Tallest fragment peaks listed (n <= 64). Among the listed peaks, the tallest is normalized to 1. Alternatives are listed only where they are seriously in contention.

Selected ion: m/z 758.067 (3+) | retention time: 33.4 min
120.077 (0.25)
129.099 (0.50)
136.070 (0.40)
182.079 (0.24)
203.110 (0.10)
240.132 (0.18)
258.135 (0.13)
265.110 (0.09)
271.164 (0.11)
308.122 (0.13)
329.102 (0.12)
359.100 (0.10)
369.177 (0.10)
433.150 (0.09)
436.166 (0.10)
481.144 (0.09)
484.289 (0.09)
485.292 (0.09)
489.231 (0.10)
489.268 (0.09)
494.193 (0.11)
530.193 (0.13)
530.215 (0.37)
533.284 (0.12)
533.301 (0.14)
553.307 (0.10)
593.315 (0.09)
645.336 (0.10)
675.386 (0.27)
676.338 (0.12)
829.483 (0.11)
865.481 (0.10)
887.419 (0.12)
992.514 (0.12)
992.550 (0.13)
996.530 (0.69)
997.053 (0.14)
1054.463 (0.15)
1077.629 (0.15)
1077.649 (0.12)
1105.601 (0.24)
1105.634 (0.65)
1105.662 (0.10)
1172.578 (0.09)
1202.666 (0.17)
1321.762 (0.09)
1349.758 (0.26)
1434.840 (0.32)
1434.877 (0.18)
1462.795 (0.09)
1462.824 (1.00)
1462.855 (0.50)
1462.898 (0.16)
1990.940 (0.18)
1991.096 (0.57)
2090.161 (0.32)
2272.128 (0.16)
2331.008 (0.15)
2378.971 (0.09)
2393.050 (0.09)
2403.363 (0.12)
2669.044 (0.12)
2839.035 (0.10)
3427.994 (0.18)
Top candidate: LFRKFHYLPFLPSTEDVY (90%)
Modified residues: none
Calculated mass: 2271.1728 Da
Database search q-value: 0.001
Order not fixed by the main ion series: L1-H6, P12-D16
Annotated peaks: 1462.824 (b11); 996.530 (b16 2+); 1105.634 (b8); 530.215 (int. PSTED); 1434.840 (a11); 675.386 (b10 2+); 1349.758 (b10); 182.079 (y1); 1202.666 (b9); 1077.629 (a8); 992.550 (b7); 829.483 (b6); 865.481 (b14-H2O 2+); 553.307 (b8 2+); 593.315 (b9-NH3 2+); 433.150 (int. STED); 1321.762 (a10)

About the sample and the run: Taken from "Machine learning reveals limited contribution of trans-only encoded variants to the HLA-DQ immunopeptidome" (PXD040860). Sample species: Homo sapiens. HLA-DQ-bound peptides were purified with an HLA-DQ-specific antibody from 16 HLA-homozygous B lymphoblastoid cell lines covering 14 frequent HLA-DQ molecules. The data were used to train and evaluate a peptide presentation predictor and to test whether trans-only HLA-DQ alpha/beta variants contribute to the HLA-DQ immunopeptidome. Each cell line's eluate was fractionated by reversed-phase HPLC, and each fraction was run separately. Recorded for this sample: run type: fraction series; strain: IHW09013; material: HLA-homozygous B lymphoblastoid cells; medium: RPMI with 15% fetal bovine serum and sodium pyruvate; extract: HLA-DQ-bound peptides (SPVL3 antibody affinity eluate); fraction: RP-HPLC fraction 28. Sample preparation did not include digestion with a protease. Instrument of acquisition: TripleTOF 5600.